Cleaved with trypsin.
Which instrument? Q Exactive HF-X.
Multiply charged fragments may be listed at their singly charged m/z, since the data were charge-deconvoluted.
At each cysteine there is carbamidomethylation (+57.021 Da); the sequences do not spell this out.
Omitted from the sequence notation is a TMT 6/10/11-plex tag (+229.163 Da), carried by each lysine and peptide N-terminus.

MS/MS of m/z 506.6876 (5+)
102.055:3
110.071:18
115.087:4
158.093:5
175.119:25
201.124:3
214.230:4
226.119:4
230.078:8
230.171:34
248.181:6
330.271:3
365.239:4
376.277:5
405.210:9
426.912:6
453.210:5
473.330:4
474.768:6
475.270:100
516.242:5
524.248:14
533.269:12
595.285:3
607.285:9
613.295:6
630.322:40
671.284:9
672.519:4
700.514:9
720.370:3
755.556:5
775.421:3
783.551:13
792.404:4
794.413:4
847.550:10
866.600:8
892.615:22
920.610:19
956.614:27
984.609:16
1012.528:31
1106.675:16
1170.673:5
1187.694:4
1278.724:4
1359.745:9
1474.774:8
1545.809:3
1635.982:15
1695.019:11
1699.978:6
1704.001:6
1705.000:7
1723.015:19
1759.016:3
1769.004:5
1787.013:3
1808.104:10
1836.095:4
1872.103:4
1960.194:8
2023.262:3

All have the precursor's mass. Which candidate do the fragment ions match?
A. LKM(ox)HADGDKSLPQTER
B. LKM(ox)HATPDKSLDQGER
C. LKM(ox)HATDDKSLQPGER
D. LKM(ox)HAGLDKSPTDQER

A, peptide LKM(ox)HADGDKSLPQTER. b and y ion matches: 14 for A, 6 for B, 6 for C and 6 for D.

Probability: 0.99
Annotated peaks: 102.055 imm. E, 110.071 imm. H, 158.093 y1-NH3, 175.119 y1, 230.171 whole tag, 405.210 y3, 516.242 y4-NH3, 533.269 y4, 613.295 y5-NH3, 630.322 y5, 672.519 a2, 700.514 b2, 783.551 b3-CH4SO, 847.550 b3, 920.610 b4-CH4SO, 956.614 a4, 984.609 b4, 1106.675 b6-CH4SO, 1170.673 b6, 1187.694 y8, 1278.724 b8-CH4SO, 1359.745 y10, 1474.774 y11, 1545.809 y12, 1635.982 b9-CH4SO, 1699.978 b9, 1723.015 b10-CH4SO, 1759.016 a10, 1769.004 b10-H2O, 1787.013 b10, 1836.095 b11-CH4SO